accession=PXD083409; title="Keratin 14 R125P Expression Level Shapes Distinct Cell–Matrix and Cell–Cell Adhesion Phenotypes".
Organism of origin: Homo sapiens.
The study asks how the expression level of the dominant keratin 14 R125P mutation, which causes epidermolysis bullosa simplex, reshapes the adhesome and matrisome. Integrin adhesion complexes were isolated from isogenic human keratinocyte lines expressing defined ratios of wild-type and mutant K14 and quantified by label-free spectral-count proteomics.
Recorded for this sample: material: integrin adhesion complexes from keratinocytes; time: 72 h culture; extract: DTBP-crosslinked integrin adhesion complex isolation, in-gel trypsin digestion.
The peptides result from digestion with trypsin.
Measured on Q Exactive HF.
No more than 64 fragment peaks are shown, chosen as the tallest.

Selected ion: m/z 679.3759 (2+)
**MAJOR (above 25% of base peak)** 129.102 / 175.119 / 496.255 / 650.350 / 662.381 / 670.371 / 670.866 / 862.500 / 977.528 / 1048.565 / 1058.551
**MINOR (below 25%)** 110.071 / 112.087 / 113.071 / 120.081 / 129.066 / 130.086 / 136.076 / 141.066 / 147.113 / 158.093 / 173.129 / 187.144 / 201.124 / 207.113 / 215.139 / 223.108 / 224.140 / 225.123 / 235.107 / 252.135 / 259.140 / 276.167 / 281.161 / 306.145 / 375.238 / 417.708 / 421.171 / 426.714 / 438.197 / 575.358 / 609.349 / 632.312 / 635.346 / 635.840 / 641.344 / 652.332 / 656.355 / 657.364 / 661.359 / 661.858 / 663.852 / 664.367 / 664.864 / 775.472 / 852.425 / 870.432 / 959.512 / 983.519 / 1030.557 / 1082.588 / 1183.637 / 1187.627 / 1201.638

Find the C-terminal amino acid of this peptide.
R (arginine).

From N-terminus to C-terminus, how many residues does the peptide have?
12 residues in total.

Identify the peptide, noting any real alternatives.
(-17.03)-QLTWASISLVTR 95%

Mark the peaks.
670.866 is precursor-17^2, 670.371 is precursor-18^2, 175.119 is y1, 775.472 is y7, 983.519 is b9, 158.093 is y1-17, 870.432 is b8, 259.140 is y2-17, 575.358 is y5, 1082.588 is b10, 276.167 is y2, 207.113 is b2-18, 852.425 is b8-18, 1183.637 is b11, 375.238 is y3, 225.123 is b2, 112.087 is immonium R-17

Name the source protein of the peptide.
Isoform 2 of Collagen and calcium-binding EGF domain-containing protein 1 (CCBE1, Q6UXH8-2), residues 2 to 13.

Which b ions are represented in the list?
b2, b8, b9, b10 and b11.

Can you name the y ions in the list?
y1, y2, y3, y5 and y7.

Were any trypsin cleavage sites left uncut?
Count: 0.